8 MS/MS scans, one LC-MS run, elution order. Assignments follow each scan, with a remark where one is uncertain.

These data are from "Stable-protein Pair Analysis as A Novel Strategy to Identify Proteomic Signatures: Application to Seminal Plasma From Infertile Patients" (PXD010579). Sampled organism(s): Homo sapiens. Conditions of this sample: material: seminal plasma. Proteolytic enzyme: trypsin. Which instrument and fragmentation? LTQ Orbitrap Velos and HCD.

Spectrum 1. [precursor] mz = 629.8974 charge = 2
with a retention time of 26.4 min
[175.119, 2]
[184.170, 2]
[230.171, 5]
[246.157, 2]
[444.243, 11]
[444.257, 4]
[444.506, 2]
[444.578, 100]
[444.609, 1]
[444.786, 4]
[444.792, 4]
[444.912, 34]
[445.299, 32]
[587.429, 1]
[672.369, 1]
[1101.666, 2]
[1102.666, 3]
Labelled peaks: tag ion 230.171, y2 246.157, y1 175.119, b1 587.429, y6 672.369
Suggested sequence: [TMT6plex]-K[TMT6plex]PVTEAR (likely)

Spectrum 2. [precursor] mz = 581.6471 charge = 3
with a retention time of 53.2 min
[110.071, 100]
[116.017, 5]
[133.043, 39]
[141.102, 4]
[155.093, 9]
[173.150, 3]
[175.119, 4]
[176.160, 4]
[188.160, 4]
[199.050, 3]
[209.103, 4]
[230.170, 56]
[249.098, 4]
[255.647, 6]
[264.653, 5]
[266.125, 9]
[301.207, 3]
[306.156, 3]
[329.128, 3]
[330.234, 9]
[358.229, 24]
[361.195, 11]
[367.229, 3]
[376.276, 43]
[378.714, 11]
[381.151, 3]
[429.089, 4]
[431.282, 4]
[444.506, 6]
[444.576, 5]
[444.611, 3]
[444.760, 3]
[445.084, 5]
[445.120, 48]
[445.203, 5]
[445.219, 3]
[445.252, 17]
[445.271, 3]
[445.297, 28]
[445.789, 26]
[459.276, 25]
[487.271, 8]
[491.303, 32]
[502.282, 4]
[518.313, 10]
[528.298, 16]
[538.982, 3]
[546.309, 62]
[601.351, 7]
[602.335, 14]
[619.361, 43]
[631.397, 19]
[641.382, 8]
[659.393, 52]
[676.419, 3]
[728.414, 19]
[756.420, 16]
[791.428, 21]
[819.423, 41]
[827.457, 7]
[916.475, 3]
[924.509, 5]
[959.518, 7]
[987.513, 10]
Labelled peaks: imm. H 110.071, b3 546.309, tag ion 230.170, b4 659.393, y3 619.361, y1 376.276, b5 819.423, imm. C(cam) 133.043, y2 491.303, b2 459.276, b1 358.229, a5 791.428, a4 631.397, b3-H2O 528.298, y4 756.420, y3-NH3 602.335, y4++ 378.714, a3 518.313, b7 987.513, a1 330.234, HQ internal 266.125, b4-H2O 641.382, y3-H2O 601.351, y5 827.457, a7 959.518, y6 924.509, AH internal 209.103, a2 431.282, C[Carbamidomethyl]PA internal 329.128, b6 916.475, PAH internal 306.156, HQD internal 381.151
Suggested sequence: [TMT6plex]-QTSLC[Carbamidomethyl]PAHQDK[TMT6plex] (confident)
Error: +0.4 ppm
Species: Homo sapiens
Residues the ladder does not order: none

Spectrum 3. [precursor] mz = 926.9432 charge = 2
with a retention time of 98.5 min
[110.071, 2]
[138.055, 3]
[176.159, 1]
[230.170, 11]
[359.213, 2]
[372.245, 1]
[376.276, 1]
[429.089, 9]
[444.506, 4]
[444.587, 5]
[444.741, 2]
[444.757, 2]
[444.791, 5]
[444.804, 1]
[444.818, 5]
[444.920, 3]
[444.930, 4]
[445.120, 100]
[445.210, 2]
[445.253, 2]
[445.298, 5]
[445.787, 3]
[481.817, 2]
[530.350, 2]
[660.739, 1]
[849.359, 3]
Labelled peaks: tag ion 230.170, b5 849.359, y3 530.350, b1 359.213, y1 376.276
Suggested sequence: [TMT6plex]-EC[Carbamidomethyl]QSDWQC[Carbamidomethyl]PGK[TMT6plex] (possible)

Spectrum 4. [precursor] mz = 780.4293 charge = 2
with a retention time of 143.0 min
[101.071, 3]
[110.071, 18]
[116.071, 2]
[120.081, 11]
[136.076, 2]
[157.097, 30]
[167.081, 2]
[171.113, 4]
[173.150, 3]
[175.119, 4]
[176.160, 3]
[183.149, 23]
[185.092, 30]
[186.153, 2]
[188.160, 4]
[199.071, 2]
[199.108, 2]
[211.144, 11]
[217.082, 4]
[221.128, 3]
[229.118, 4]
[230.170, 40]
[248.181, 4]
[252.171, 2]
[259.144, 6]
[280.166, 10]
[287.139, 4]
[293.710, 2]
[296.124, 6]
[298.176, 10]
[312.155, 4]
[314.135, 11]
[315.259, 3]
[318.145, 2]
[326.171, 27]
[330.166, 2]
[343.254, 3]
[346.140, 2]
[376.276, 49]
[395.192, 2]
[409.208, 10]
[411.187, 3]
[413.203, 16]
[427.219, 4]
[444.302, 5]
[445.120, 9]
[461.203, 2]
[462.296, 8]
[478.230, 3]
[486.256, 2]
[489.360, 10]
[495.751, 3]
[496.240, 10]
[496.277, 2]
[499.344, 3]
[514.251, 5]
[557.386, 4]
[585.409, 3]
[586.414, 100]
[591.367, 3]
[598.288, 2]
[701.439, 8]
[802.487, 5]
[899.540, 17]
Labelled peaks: y3 586.414, y1 376.276, tag ion 230.170, a2 157.097, b2 185.092, PID internal 326.171, PI-CO internal 183.149, y6 899.540, b4 413.203, PTD internal 314.135, PI internal 211.144, imm. F 120.081, b3 298.176, y2 489.360, b3-H2O 280.166, b5-H2O 496.240, y4 701.439, PTD-H2O internal 296.124, b5 514.251, y5 802.487, PIDT internal 427.219, ID internal 229.118, IDT-H2O internal 312.155, DT internal 217.082, PT-CO internal 171.113, PTDP internal 411.187, b4-H2O 395.192, DT-H2O internal 199.071, a5 486.256, b2-H2O 167.081, DTFP internal 461.203, IDT internal 330.166, PT internal 199.108
Suggested sequence: SPIDTFPTDPIK[TMT6plex] (confident)
Error: -0.3 ppm
Species: Homo sapiens
Residues the ladder does not order: S1-P2

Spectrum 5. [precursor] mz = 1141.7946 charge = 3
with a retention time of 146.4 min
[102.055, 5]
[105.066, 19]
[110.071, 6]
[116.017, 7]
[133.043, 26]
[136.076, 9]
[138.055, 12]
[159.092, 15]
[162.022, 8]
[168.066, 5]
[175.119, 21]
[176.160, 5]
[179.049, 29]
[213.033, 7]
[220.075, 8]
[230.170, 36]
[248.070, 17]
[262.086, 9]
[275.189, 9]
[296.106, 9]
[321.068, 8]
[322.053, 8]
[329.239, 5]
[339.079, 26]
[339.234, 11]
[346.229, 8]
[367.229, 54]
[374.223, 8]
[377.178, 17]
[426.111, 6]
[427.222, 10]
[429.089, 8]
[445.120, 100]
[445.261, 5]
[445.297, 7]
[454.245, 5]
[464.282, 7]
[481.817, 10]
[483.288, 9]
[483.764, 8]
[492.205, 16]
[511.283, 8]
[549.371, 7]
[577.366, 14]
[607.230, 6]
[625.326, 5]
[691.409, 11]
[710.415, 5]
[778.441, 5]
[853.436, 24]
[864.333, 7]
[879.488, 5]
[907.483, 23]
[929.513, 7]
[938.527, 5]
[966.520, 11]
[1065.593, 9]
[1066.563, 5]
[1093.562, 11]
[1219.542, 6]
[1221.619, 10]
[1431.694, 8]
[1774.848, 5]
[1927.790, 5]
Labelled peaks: b1 367.229, tag ion 230.170, y1 179.049, imm. C(cam) 133.043, y2 339.079, b6 907.483, imm. W 159.092, b3 577.366, b7 1093.562, b4 691.409, a1 339.234, b8 1221.619, imm. Y 136.076, y2-H2O 321.068, a3 549.371, b2 464.282, imm. H 110.071, y3 426.111, imm. E 102.055, a6 879.488, b5 778.441, b6++ 454.245
Suggested sequence: [TMT6plex]-HPINSEWQTDNC[Carbamidomethyl]ETC[Carbamidomethyl]TC[Carbamidomethyl]YETEISC[Carbamidomethyl]C[Carbamidomethyl] (probable)
Error: +4.7 ppm
Species: Homo sapiens
Residues the ladder does not order: T9-I22

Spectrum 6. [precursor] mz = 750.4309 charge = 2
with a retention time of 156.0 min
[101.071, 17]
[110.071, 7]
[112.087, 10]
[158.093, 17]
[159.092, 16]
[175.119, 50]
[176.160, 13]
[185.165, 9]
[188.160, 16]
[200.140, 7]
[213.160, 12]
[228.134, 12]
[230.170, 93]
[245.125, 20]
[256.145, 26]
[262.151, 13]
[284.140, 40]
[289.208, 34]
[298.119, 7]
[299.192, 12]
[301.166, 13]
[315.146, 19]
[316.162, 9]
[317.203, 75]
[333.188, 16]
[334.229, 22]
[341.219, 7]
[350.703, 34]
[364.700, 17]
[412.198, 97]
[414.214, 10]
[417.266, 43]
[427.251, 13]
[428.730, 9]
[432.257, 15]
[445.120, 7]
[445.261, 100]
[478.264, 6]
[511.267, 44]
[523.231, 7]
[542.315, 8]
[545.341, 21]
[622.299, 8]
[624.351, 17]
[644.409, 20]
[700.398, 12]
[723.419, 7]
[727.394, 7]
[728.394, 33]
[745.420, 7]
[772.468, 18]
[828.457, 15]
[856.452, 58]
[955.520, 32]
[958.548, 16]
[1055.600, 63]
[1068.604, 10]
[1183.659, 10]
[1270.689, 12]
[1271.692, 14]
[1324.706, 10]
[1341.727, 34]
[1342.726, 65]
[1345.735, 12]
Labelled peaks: b2 445.261, QPW internal 412.198, tag ion 230.170, b1 317.203, y9 1055.600, b5 856.452, y1 175.119, PWQV internal 511.267, a2 417.266, PW internal 284.140, a1 289.208, b4 728.394, b6 955.520, PW-CO internal 256.145, y5 545.341, y2-NH3 245.125, y6 644.409, WQ internal 315.146, y7 772.468, y1-NH3 158.093, imm. Q 101.071, PWQVL internal 624.351, y8 958.548, y3 333.188, imm. W 159.092, y4 432.257, a5 828.457, b2-H2O 427.251, y2 262.151, VL internal 213.160, a4 700.398, QV internal 228.134, y10 1183.659, b7 1068.604, imm. R-NH3 112.087, WQV internal 414.214, y3-NH3 316.162, VL-CO internal 185.165, b3 542.315, QVL internal 341.219, PWQVLV internal 723.419, QV-CO internal 200.140
Suggested sequence: [TMT6plex]-SQPWQVLVASR (confident)
Error: +0.9 ppm
Species: Homo sapiens
Residues the ladder does not order: none

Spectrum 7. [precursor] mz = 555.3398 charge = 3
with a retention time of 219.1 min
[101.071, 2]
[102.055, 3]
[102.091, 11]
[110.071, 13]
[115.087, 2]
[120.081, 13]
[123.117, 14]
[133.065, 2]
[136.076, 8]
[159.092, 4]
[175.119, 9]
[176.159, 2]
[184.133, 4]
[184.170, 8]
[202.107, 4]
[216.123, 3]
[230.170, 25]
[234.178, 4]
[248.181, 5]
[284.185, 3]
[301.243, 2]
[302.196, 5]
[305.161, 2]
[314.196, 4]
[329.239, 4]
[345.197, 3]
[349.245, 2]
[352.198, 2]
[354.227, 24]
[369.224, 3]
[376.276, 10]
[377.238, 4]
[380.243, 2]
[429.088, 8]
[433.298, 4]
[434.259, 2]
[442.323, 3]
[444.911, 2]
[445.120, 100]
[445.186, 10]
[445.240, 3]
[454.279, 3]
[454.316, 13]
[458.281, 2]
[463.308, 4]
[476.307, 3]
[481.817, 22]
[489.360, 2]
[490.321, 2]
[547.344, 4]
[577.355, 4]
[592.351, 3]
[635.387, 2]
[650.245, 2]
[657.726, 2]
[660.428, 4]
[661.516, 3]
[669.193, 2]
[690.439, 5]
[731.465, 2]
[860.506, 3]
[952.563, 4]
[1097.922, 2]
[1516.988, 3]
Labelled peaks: tag ion 230.170, imm. F 120.081, y1 376.276, b3 547.344, y2 463.308, b4 660.428, imm. E 102.055, y3 592.351, b6 860.506, b2 434.259, b5 731.465
Suggested sequence: [TMT6plex]-GFIIAEIVESK[TMT6plex] (probable)
Error: +0.8 ppm
Species: Homo sapiens
Residues the ladder does not order: G1-F2, I7-V8

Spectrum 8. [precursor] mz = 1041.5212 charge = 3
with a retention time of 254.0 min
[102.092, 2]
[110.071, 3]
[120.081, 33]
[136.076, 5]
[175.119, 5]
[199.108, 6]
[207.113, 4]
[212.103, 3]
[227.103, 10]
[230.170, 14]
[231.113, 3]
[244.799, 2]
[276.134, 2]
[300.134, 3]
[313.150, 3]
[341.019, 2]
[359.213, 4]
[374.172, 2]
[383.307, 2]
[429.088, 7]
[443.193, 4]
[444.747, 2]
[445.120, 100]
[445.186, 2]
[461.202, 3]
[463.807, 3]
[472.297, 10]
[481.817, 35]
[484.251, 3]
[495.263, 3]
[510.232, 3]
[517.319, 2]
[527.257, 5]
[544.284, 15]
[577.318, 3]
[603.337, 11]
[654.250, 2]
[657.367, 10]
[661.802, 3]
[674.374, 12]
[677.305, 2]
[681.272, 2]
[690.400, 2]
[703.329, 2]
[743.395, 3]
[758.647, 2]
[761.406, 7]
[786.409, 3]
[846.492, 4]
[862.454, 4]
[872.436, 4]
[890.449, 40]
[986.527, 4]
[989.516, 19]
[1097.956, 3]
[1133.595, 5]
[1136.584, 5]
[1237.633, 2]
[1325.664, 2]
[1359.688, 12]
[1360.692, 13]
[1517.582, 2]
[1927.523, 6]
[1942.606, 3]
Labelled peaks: b6 890.449, imm. F 120.081, b7 989.516, y5 544.284, tag ion 230.170, y12 isotope 1360.692, b4 674.374, y12 1359.688, b3 603.337, b2 472.297, y6 657.367, PE internal 227.103, b5 761.406, PE-CO internal 199.108, y1 175.119, imm. Y 136.076, y10 1133.595, y5-NH3 527.257, b8 1136.584, a6 862.454, b6-H2O 872.436, y9 986.527, b1 359.213, PEFS internal 461.202, PN internal 212.103, y7 786.409, b5-H2O 743.395, PNT internal 313.150, PEF internal 374.172, PEFSIE internal 703.329, b9 1237.633, FQ internal 276.134
Suggested sequence: [TMT6plex]-EIMASEVFTSFQYPEFSIELPNTGR as its M+1 isotope (confident)
Species: Homo sapiens
Residues the ladder does not order: S10-Y13, P14-E15, S17-I18, P21-G24